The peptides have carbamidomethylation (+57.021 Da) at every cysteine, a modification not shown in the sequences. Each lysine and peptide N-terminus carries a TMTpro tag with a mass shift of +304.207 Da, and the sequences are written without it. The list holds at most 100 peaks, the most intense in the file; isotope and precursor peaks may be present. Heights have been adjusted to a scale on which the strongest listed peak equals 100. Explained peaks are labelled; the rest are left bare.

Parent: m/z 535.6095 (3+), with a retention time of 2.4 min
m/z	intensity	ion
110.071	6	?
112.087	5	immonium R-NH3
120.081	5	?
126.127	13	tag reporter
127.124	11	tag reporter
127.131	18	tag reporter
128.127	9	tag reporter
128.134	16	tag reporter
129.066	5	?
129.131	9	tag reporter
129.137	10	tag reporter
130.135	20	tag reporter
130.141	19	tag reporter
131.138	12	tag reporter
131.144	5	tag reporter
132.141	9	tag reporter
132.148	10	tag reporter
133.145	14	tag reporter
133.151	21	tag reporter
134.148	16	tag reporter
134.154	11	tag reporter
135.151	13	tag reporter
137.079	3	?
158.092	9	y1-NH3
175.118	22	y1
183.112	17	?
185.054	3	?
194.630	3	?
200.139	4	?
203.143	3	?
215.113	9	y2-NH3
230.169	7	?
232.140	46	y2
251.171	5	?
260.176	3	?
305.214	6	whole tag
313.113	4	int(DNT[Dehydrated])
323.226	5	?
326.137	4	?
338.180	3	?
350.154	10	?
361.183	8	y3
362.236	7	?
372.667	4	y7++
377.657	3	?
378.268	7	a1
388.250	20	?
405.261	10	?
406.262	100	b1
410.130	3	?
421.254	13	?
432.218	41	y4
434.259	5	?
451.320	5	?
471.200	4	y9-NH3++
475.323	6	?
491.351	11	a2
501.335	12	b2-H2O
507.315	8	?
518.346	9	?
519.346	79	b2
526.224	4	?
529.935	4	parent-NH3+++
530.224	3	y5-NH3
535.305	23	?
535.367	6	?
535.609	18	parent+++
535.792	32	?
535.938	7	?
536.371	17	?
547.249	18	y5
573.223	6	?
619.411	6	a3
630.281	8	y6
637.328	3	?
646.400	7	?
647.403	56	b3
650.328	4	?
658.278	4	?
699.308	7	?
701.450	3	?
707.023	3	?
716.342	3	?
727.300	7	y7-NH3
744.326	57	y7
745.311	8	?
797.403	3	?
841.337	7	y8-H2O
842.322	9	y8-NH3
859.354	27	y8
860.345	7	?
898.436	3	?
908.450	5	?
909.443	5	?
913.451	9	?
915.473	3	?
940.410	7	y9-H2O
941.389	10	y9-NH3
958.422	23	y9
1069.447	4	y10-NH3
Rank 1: TIQVDNT[Dehydrated]DAEGR
Chance of being right: 90%
Could also be: -
Modified residues: dehydration on T7
Calculated mass: 1603.8127 Da
Matched intensity: 71%
Backbone bonds with an ion: 11 of 11
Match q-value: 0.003
Protein match: Cytosol aminopeptidase (LAP3, P28838)
Neutral mass: 1603.807 Da
Stretches of unproven order: none

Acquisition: Source organism: Homo sapiens. Sample details: run type: fraction series; material: spinal cord tissue; extract: high-pH reversed-phase peptide fraction; fraction: 43. Cleavage enzyme: trypsin. Acquired on Orbitrap Astral with HCD.